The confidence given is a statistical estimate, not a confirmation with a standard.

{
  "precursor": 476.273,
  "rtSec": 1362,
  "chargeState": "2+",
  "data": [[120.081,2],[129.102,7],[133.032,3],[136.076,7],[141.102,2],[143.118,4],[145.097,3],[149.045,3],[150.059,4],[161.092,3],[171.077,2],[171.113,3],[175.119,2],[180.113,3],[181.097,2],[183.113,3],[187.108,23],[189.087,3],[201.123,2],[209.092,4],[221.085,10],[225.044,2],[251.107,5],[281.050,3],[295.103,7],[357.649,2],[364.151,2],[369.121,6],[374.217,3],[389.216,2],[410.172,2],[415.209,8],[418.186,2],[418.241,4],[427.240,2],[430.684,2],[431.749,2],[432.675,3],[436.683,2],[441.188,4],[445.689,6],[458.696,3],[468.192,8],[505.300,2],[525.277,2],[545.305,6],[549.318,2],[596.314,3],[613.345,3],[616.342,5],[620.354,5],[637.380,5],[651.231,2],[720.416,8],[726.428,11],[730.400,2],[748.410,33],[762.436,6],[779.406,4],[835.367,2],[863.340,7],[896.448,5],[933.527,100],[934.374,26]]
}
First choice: QPLARAQPA 99%
Mods: none; Molecular formula: C41H70N14O12; Bond coverage: 5 of 8; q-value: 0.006; Source protein: Zyxin (ZYX, Q15942); Protein's organism: Homo sapiens; Precursor neutral mass: 950.531 Da; Order taken from the database: Q1-P2, A4-A6
Peaks accounted for:
m/z 187.108: y2
m/z 209.092: b2-NH3
m/z 374.217: b7-H2O^2
m/z 427.240: internal ARAQ
m/z 431.749: b8^2
m/z 525.277: y5-NH3
m/z 549.318: b5-NH3
m/z 596.314: y6-NH3
m/z 613.345: y6
m/z 620.354: b6-NH3
m/z 637.380: b6
m/z 726.428: y7
m/z 748.410: b7-NH3

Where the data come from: Sampled organism(s): Homo sapiens. Conditions of this sample: material: primary tumor tissue (colon); clinical group: colorectal adenocarcinoma; extract: HLA class I peptides (W6/32 immunoprecipitation). The samples were not digested with a protease. The mass spectrometer was Orbitrap Ascend.